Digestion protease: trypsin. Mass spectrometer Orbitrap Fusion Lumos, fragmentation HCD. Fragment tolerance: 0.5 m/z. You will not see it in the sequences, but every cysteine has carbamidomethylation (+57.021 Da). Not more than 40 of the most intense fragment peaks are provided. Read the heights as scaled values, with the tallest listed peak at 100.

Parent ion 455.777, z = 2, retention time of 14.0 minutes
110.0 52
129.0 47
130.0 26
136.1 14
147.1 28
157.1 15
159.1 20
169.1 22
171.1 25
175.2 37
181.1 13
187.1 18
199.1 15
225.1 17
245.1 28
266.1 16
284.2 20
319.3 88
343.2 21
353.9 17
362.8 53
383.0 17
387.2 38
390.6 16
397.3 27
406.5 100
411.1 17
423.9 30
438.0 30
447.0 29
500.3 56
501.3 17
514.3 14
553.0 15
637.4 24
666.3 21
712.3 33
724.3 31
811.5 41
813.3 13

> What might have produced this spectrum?
VSSHLVLR (prob. 99%)

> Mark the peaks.
175.2 (y1 +R), 387.2 (y3 +VL), 500.3 (y4 +L), 637.4 (y5 +H), 319.3 (y5 2+), 724.3 (y6 +S), 362.8 (y6 2+), 811.5 (y7 +S), 406.5 (y7 2+), 187.1 (b2 +VS), 411.1 (b4 +SH), 157.1 (y1-H2O), 353.9 (y6-H2O 2+), 169.1 (b2-H2O), 159.1 (a2), 447.0 (prec-H2O 2+), 110.0 (imm H), 501.3 (y4 iso1)

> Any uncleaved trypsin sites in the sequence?
No missed cleavages.